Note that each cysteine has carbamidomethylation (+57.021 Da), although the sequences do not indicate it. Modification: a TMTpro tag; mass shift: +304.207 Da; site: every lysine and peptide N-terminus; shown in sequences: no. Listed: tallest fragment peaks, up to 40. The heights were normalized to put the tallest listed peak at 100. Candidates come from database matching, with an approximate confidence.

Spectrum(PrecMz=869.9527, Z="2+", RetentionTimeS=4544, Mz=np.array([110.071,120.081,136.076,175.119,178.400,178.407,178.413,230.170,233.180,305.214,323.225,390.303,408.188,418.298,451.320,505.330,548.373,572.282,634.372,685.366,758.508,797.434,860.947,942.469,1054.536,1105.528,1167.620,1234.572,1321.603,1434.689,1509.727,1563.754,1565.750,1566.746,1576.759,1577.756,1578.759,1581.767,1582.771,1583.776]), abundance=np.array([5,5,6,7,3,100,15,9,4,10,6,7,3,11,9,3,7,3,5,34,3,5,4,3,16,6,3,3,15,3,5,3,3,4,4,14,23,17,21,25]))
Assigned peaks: 175.119 y1, 572.282 y4, 685.366 y5, 942.469 y8, 1105.528 y9, 1234.572 y10, 1321.603 y11, 418.298 b1, 505.330 b2, 634.372 b3, 797.434 b4, 1054.536 b7, 1167.620 b8, 408.188 y3-NH3, 390.303 a1, 860.947 p-H2O^2+, 120.081 F immonium, 136.076 Y immonium, 305.214 whole tag
Sequence: ISEYAADIFYSR
Confidence in the match: high
Not ruled out: none
Modifications: only the fixed ones
Chemical formula: C74[13C]7H120N16[15N]2O24
Calculated monoisotopic mass: 1737.8898 Da
Precursor mass error: +0.6 ppm
Explained intensity: 34%
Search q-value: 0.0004
From protein: Ubiquitin carboxyl-terminal hydrolase 48 (USP48, Q86UV5)
Organism: Homo sapiens
Precursor neutral mass: 1737.891 Da

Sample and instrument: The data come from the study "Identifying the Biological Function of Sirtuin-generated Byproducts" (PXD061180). Sample source (organism): Homo sapiens. Recorded for this sample: strain: HCT116; material: cell lysate; extract: soluble fraction after 48-58 °C heat gradient; multiplexed treatments: water control, O-acetyl-ADP-ribose, ADP-ribose, nicotinamide, NAD, AMP (1 mM each). Proteins were proteolysed with trypsin. Data were collected with HCD fragmentation on Orbitrap Fusion Lumos.